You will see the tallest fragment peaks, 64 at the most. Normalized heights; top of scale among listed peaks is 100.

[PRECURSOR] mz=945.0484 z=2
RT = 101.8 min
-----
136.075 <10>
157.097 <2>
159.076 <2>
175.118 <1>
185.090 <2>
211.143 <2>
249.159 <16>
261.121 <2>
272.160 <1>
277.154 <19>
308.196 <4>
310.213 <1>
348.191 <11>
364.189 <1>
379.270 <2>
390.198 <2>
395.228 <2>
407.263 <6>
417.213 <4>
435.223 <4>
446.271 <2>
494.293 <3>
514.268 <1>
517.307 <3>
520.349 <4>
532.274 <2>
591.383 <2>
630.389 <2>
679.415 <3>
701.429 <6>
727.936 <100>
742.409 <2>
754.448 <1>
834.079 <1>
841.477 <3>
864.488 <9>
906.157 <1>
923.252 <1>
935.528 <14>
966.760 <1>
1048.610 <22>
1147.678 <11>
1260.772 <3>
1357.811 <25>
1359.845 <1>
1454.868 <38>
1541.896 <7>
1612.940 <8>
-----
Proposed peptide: YLASPPLVIAYAIAGTIR [0.99]
Chemical formula: C90H145N21O23; Calculated monoisotopic mass: 1888.0822 Da; Bond coverage: 14 of 17; Protein: Cytoplasmic aconitate hydratase (ACO1, P21399); Protein positions: 550-567; Taxon: Homo sapiens; Precursor neutral mass: 1888.082 Da; Residues whose order the peaks leave open: Y1-L2, G15-I17
Fragment annotation: y1 +R 175.118, y4 +GTI 446.271, y5 +A 517.307, y6 +I 630.389, y7 +A 701.429, y8 +Y 864.488, y9 +A 935.528, y10 +I 1048.610, y11 +V 1147.678, y12 +L 1260.772, y13 +P 1357.811, y13(2+) 679.415, y14 +P 1454.868, y14(2+) 727.936, y15 +S 1541.896, y16 +A 1612.940, b2 +YL 277.154, b3 +A 348.191, b4 +S 435.223, b5 +P 532.274, b7 +PL 742.409, b8 +V 841.477, b4-H2O 417.213, b5-H2O 514.268, a2 249.159, SP-CO internal 157.097, AS internal 159.076, SP internal 185.090, PL internal 211.143, LAS internal 272.160, PPL internal 308.196, PLV internal 310.213, SPPL internal 395.228, PPLV internal 407.263, PPLVI internal 520.349, PPLVIA internal 591.383, imm Y 136.075

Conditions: Species: Homo sapiens. Ion dissociation was performed by HCD.